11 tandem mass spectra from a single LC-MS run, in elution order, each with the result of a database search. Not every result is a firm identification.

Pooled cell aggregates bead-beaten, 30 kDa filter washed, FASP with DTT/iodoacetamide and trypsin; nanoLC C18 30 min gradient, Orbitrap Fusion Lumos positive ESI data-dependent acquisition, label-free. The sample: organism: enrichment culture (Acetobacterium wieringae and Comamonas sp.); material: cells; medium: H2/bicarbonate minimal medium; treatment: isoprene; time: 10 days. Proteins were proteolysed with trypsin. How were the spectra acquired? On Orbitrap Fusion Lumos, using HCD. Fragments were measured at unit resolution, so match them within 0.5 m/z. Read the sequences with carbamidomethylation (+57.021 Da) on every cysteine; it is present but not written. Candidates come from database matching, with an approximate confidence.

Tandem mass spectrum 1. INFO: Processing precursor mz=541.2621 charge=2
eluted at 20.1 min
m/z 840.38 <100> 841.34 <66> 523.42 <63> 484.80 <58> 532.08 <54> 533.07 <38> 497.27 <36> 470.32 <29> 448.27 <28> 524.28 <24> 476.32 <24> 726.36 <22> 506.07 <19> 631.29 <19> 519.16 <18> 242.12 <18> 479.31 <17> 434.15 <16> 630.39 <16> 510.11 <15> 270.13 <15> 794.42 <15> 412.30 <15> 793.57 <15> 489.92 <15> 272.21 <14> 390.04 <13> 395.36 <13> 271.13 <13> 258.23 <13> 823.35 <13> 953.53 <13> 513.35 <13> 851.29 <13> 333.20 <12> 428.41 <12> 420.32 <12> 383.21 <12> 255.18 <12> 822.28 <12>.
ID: IKM[Oxidation]SSENEK
Certainty: 60%
Measured neutral mass: 1080.510 Da
Fragment ions:
  242.12 b2
  258.23 y2-18
  390.04 y3
  476.32 b4
  484.80 y8(2+)
  519.16 y4
  532.08 prec-18(2+)
  822.28 y7-18
  823.35 y7-17
  840.38 y7
  841.34 y7 isotope

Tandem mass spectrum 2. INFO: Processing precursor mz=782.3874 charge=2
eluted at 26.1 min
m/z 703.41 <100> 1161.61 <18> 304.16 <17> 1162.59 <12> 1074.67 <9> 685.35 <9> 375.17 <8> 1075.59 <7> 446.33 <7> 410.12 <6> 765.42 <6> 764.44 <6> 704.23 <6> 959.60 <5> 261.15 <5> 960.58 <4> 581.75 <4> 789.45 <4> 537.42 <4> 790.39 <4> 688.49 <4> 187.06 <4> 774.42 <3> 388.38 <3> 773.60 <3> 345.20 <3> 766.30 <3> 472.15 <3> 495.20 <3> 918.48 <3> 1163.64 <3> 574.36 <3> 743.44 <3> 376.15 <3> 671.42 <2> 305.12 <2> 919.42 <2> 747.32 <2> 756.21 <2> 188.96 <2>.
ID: MGDVSNGITN[Deamidated]GEIKK
Certainty: 65%
Not ruled out: MGDVSN[Deamidated]GITNGEIKK 25%
The peaks do not settle the modification site.
Measured neutral mass: 1562.760 Da
Fragment ions for the first candidate:
  304.16 b3
  375.17 a4
  388.38 y3
  472.15 b5-18
  574.36 y5
  671.42 y6-18
  688.49 y13(2+)
  774.42 b8
  1074.67 y10
  1075.59 y10 isotope
  1161.61 y11
  1162.59 y11 isotope

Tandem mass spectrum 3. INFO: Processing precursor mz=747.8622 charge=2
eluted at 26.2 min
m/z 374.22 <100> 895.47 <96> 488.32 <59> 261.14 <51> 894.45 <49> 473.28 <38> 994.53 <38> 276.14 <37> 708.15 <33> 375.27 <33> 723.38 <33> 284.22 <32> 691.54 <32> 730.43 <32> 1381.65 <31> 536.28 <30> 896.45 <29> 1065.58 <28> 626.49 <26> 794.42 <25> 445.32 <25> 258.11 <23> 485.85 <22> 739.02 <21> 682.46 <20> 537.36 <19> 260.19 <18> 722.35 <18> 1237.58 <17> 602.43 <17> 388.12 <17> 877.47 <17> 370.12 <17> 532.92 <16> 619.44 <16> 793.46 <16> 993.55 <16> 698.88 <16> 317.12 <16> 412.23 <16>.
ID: IGSGDAVTAWHDHK picked at isotope +1
Certainty: 99%
Modified residues: none
Measured neutral mass: 1493.710 Da (M+1 peak)
Fragment ions:
  258.11 b3
  284.22 y2
  412.23 b5-18
  473.28 a6
  532.92 y9(2+)
  536.28 y4
  722.35 y5
  793.46 y6
  877.47 y7-17
  894.45 y7
  993.55 y8

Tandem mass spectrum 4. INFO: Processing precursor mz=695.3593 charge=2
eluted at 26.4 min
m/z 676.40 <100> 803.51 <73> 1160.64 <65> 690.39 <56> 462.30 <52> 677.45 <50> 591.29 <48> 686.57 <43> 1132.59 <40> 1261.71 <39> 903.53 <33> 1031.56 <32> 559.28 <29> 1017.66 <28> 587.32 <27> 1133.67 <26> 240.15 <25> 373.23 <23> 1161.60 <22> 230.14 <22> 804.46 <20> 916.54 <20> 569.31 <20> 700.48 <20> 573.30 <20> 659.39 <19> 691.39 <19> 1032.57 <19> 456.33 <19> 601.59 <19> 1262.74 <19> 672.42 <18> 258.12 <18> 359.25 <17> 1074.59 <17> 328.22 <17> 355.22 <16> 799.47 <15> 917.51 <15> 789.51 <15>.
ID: KEDTIIVEGSGNK
Certainty: 90%
Modified residues: none
Measured neutral mass: 1388.704 Da
Fragment ions:
  230.14 a2
  240.15 b2-18
  258.12 b2
  355.22 b3-18
  373.23 b3
  456.33 b4-18
  462.30 y5
  559.28 a5
  569.31 b5-18
  573.30 y6-18
  587.32 b5
  591.29 y6
  672.42 y7-18 or a6
  686.57 prec-18(2+)
  690.39 y7
  691.39 y7 isotope
  700.48 b6
  799.47 b7
  803.51 y8
  804.46 y8 isotope
  916.54 y9
  917.51 y9 isotope
  1017.66 y10
  1132.59 y11
  1133.67 y11 isotope
  1261.71 y12
  1262.74 y12 isotope

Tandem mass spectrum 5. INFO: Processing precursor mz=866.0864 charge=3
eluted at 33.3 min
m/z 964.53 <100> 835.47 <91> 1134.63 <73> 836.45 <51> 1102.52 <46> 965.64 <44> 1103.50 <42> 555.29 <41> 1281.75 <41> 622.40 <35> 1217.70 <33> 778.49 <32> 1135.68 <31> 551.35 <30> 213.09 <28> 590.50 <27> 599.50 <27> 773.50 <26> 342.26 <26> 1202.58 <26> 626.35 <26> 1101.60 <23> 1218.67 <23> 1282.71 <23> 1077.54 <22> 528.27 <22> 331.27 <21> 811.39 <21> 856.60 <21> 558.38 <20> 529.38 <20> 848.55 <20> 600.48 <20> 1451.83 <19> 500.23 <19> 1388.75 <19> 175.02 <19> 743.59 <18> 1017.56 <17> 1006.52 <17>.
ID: QTVNEANATGQTVM[Oxidation]GLEGGVAGYGVR picked at isotope +1
Certainty: 85%
Modified residues: oxidation on M14
Measured neutral mass: 2595.237 Da (M+1 peak)
Fragment ions:
  175.02 y1
  213.09 b2-17
  331.27 y3
  551.35 y5
  555.29 b5-17
  622.40 y6
  626.35 b6-17
  778.49 y8
  811.39 b8-17
  835.47 y9
  836.45 y9 isotope
  964.53 y10
  965.64 y10 isotope
  1134.63 y12
  1135.68 y12 isotope
  1281.75 y13
  1282.71 y13 isotope

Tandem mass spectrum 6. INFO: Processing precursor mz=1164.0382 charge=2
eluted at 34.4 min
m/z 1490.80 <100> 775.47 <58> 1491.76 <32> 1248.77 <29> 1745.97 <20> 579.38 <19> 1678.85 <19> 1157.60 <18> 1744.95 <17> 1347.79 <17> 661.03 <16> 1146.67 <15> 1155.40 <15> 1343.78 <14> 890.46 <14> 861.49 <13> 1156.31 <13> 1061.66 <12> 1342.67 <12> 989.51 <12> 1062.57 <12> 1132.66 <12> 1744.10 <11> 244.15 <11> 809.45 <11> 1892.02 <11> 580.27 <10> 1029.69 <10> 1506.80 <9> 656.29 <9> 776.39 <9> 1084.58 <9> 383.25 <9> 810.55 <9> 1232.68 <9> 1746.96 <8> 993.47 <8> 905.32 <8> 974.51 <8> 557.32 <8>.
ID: GHIQN[Deamidated]VGDYPTDGSWIQGPER
Certainty: 20%
Not ruled out: GHIQNVGDYPTDGSWIQ[Deamidated]GPER 10%
The peaks do not settle the modification site.
Measured neutral mass: 2326.062 Da
Fragment ions for the first candidate:
  383.25 y3-18
  1029.69 y9
  1342.67 y12
  1892.02 y17

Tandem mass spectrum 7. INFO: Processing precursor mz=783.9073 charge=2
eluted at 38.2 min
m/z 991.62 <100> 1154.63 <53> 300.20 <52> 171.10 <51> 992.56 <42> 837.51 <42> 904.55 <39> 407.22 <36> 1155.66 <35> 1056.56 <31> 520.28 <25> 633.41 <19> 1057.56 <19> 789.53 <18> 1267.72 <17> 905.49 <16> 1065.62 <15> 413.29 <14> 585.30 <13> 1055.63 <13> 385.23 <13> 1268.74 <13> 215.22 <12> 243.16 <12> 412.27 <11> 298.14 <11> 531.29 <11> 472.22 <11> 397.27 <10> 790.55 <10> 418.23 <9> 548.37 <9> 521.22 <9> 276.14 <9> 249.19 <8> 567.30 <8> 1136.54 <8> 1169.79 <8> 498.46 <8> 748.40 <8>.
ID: GLELYSN[Deamidated]GVLIMEK
Certainty: 98%
Modified residues: deamidation on N7
Measured neutral mass: 1565.800 Da
Fragment ions:
  171.10 b2
  276.14 y2
  300.20 b3
  385.23 a4
  407.22 y3
  413.29 b4
  520.28 y4
  521.22 y4 isotope
  548.37 a5
  633.41 y5
  789.53 y7
  790.55 y7 isotope
  904.55 y8
  905.49 y8 isotope
  991.62 y9
  992.56 y9 isotope
  1136.54 y10-18
  1154.63 y10
  1155.66 y10 isotope
  1267.72 y11
  1268.74 y11 isotope

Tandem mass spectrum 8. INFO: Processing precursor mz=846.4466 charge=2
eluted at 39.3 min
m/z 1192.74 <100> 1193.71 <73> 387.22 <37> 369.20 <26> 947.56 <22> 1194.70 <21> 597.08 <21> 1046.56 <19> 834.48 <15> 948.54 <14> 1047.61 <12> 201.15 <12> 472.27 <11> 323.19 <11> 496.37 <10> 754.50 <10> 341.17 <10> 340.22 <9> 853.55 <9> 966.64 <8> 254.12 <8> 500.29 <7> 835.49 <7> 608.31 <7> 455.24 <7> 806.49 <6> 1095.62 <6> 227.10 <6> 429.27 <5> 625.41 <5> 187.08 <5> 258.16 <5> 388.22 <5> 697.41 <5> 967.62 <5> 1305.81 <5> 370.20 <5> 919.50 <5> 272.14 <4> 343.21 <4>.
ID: EAADIPELVEEHLVK
Certainty: 99%
Modified residues: none
Measured neutral mass: 1690.879 Da
Fragment ions:
  201.15 b2
  254.12 b3-18
  272.14 b3
  369.20 b4-18
  387.22 b4
  388.22 b4 isotope
  472.27 a5
  496.37 y4
  500.29 b5
  597.08 y10(2+)
  608.31 y5-17
  625.41 y5
  754.50 y6
  853.55 y7
  966.64 y8
  967.62 y8 isotope
  1095.62 y9
  1192.74 y10
  1193.71 y10 isotope
  1305.81 y11

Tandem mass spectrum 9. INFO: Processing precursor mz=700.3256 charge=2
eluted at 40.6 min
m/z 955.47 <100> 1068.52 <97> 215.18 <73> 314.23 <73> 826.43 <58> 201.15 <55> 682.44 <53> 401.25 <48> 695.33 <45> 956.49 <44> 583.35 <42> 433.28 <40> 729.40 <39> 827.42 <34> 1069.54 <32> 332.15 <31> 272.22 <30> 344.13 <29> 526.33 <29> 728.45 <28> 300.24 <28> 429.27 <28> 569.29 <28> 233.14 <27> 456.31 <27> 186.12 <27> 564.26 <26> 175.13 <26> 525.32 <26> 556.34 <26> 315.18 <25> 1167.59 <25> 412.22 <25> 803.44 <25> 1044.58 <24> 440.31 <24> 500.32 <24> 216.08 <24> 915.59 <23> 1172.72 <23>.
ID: MTVLEMMMAQSK
Certainty: 99%
Modified residues: none
Measured neutral mass: 1398.637 Da
Fragment ions:
  215.18 b2-18
  233.14 b2
  314.23 b3-18
  332.15 b3
  344.13 y3-18
  433.28 y4
  556.34 b5-18
  564.26 y5
  695.33 y6
  826.43 y7
  827.42 y7 isotope
  955.47 y8
  956.49 y8 isotope
  1068.52 y9
  1069.54 y9 isotope
  1167.59 y10

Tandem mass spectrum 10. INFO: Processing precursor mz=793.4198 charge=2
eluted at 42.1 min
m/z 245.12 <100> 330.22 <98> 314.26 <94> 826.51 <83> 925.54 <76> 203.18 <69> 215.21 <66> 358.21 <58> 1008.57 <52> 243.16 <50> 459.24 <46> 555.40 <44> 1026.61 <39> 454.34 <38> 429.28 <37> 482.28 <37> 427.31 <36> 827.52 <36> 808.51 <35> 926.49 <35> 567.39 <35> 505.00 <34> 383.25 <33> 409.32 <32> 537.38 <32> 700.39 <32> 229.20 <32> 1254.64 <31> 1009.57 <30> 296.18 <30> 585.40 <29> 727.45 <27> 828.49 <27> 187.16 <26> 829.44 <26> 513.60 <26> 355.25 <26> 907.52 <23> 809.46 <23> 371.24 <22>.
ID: ELALQN[Deamidated]GVVTLDELA
Certainty: 95%
Modified residues: deamidation on N6
Measured neutral mass: 1584.825 Da
Fragment ions:
  203.18 y2
  215.21 a2
  243.16 b2
  296.18 b3-18
  314.26 b3
  409.32 b4-18
  427.31 b4
  537.38 b5-18
  555.40 b5
  727.45 b7
  808.51 b8-18
  826.51 b8
  827.52 b8 isotope
  907.52 b9-18
  925.54 b9
  926.49 b9 isotope
  1008.57 b10-18
  1026.61 b10
  1254.64 b12

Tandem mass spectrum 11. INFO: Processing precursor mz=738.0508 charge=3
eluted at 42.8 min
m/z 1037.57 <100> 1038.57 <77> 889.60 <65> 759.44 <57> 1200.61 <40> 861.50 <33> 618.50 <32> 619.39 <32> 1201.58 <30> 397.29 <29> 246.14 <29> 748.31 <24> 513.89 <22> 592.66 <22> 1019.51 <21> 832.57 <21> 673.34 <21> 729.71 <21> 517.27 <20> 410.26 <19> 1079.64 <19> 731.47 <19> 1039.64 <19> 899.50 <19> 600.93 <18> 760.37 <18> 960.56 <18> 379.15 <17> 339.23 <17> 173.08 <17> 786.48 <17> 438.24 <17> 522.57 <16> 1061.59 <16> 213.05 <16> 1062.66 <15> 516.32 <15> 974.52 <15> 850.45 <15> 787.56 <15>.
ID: EIMEGILILPENTPLGMDAR
Certainty: 90%
Modified residues: none
Measured neutral mass: 2211.131 Da
Fragment ions:
  246.14 y2
  600.93 y11(2+)
  673.34 b6
  759.44 y7
  760.37 y7 isotope
  786.48 b7
  832.57 b15(2+)
  899.50 b8
  974.52 y9
  1019.51 b19(2+)
  1200.61 y11
  1201.58 y11 isotope